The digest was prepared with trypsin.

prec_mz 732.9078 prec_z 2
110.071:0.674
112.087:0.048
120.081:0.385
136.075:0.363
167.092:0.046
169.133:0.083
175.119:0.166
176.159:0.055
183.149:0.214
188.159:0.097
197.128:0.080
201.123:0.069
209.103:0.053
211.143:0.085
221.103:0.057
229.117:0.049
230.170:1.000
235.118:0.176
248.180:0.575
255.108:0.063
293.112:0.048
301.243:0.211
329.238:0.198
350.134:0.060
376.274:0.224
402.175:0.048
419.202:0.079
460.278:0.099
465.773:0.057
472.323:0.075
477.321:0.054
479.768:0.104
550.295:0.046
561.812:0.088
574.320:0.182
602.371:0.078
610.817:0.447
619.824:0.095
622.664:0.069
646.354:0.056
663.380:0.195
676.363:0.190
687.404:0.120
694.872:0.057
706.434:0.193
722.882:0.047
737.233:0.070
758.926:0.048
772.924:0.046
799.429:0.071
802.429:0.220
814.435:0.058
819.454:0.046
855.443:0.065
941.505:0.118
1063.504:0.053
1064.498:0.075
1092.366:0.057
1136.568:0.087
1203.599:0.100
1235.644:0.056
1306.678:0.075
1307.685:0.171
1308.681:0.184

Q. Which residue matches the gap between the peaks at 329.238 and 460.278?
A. The gap equals 131.040 and corresponds to methionine (M), which has a residue mass of 131.040.

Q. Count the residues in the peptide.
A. It has 10 residues.

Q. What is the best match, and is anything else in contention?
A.
1) (+229.16)-VMNLDRFDLL (99%)

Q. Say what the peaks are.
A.
- whole tag, 230.170
- b8^2, 610.817
- Imm-F, 120.081
- b5, 802.429
- a1, 301.243
- b1, 329.238
- y5, 663.380
- b3, 574.320
- b4, 687.404
- b6-NH3, 941.505
- b6^2, 479.768
- b8-NH3, 1203.599
- b2, 460.278
- y9, 1136.568
- int(DRF), 419.202
- y5-NH3, 646.354
- Imm-R-NH3, 112.087

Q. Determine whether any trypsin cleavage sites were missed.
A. Missed cleavage count: 1; located after R6.

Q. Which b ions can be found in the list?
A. b1, b2, b3, b4, b5, b6 and b8.